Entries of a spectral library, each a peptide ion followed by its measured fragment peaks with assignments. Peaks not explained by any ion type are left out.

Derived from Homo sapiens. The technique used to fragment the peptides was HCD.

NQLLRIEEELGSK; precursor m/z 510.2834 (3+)
147.113; 18 [y1] | 215.139; 7 [int IE-CO]
226.082; 18 [b2-NH3] | 234.144; 10 [y2]
243.108; 22 [b2] | 243.133; 5 [int IE]
291.166; 21 [y3] | 404.250; 19 [y4]
530.785; 29 [y9++] | 533.291; 12 [y5]
578.322; 11 [y10-H2O++] | 578.823; 11 [y10-H2O++ 13C]
587.327; 98 [y10++] | 643.869; 100 [y11++]
662.333; 17 [y6] | 699.386; 14 [y12-NH3++]
707.900; 11 [y12++] | 773.365; 5 [y7-H2O]
791.371; 9 [y7] | 904.462; 9 [y8]
Reliability: 0.99

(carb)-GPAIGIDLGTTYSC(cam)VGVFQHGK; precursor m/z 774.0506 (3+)
169.097; 6 [int PA] | 171.113; 6 [int IG]
204.134; 16 [y2] | 286.139; 27 [int GID]
341.192; 38 [y3] | 354.213; 31 [a4]
382.208; 25 [b4] | 451.240; 7 [y4-H2O]
452.222; 10 [y4-NH3] | 469.252; 13 [y4]
516.257; 5 [y9++] | 559.774; 7 [y10++]
616.319; 49 [y5] | 641.310; 8 [y11++]
667.339; 17 [b7] | 691.828; 6 [y12++]
715.389; 13 [y6] | 742.357; 6 [y13++]
770.862; 14 [y14++] | 772.409; 100 [y7]
827.406; 11 [y15++] | 837.445; 6 [b9]
871.477; 38 [y8] | 884.920; 15 [y16++]
920.484; 9 [b10-H2O] | 941.464; 7 [y17++]
960.969; 10 [y18-H2O++] | 969.971; 33 [y18++]
1021.531; 13 [b11-H2O] | 1031.509; 39 [y9]
1118.540; 74 [y10] | 1281.604; 39 [y11]
1382.652; 28 [y12] | 1483.702; 11 [y13]
1540.718; 27 [y14]
Reliability: 0.99

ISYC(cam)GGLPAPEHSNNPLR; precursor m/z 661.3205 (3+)
110.071; 49 [immonium H] | 133.043; 17 [immonium C(cam)]
136.075; 100 [immonium Y] | 141.102; 5 [int PA-CO]
169.096; 14 [int PA] | 173.128; 17 [a2]
175.119; 15 [y1] | 201.123; 14 [b2]
275.080; 41 [int C(cam)GG] | 324.101; 5 [int YC(cam)]
346.175; 13 [b3-H2O] | 368.228; 4 [y3-NH3]
385.255; 6 [y3] | 388.162; 13 [int C(cam)GGL]
419.218; 20 [y7++] | 523.755; 6 [y9-NH3++]
532.265; 69 [y9++] | 567.784; 16 [y10++]
616.310; 76 [y11++] | 672.851; 10 [y12++]
700.376; 26 [y6] | 701.368; 11 [y13++]
729.873; 38 [y14++] | 809.889; 16 [y15++]
810.394; 20 [y15++ 13C] | 837.422; 20 [y7]
891.415; 12 [y16++] | 934.932; 14 [y17++]
966.468; 5 [y8] | 1063.525; 48 [y9]
1231.615; 71 [y11]
Reliability: 0.99

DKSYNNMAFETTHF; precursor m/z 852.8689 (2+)
110.072; 100 [immonium H] | 120.081; 23 [immonium F]
136.076; 22 [immonium Y] | 226.119; 53 [b2-H2O]
239.114; 11 [int TH] | 244.130; 44 [b2]
285.135; 9 [y2-H2O] | 303.146; 81 [y2]
313.151; 21 [b3-H2O] | 331.161; 26 [b3]
404.194; 27 [y3] | 505.240; 22 [y4]
608.267; 5 [b5] | 616.273; 5 [y5-H2O]
634.283; 20 [y5] | 781.351; 29 [y6]
795.355; 11 [y13++] | 843.868; 11 [precursor-H2O++]
924.392; 10 [b8] | 983.428; 20 [y8]
1097.475; 23 [y9] | 1194.498; 9 [y10-NH3]
1211.511; 22 [y10] | 1374.577; 18 [y11]
1402.601; 6 [b12] | 1461.609; 28 [y12]
1462.613; 29 [y12 13C]
Reliability: 0.99